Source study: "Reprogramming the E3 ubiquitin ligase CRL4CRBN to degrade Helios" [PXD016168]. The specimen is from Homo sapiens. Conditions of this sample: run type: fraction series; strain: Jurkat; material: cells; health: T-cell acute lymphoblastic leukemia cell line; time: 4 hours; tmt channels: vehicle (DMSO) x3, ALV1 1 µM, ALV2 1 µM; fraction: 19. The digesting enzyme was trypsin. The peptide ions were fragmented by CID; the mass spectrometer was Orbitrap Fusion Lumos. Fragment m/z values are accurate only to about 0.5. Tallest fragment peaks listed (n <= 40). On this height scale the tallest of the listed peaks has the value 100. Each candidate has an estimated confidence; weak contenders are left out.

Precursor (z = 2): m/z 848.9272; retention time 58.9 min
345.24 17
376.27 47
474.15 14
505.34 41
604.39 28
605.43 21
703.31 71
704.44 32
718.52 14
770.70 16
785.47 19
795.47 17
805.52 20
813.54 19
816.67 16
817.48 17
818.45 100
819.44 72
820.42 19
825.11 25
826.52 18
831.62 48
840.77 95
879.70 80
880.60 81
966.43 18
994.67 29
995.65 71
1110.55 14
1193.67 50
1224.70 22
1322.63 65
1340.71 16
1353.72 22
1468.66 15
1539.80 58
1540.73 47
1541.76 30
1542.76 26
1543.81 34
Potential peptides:
  [+229.1629]-DENDDFQVEK[+229.1629], probability 99%
PTMs: a TMT 6/10/11-plex tag on the N-terminus and a TMT 6/10/11-plex tag on K10
Theoretical neutral mass: 1695.8357 Da
Bonds covered: 7 of 9
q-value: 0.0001
Protein match: Fanconi anemia group J protein (BRIP1, Q9BX63)
Residues: 149-158
Protein's organism: Homo sapiens
Neutral mass: 1695.840 Da
Order not fixed by the main ion series: N3-D4, F6-Q7
Labelled peaks: b1 = 345.24, y1 = 376.27, b2 = 474.15, y2 = 505.34, y3 = 604.39, b4 = 703.31, b4 isotope = 704.44, b5 = 818.45, precursor-NH3 2+ = 840.77, y5 = 879.70, y6 = 994.67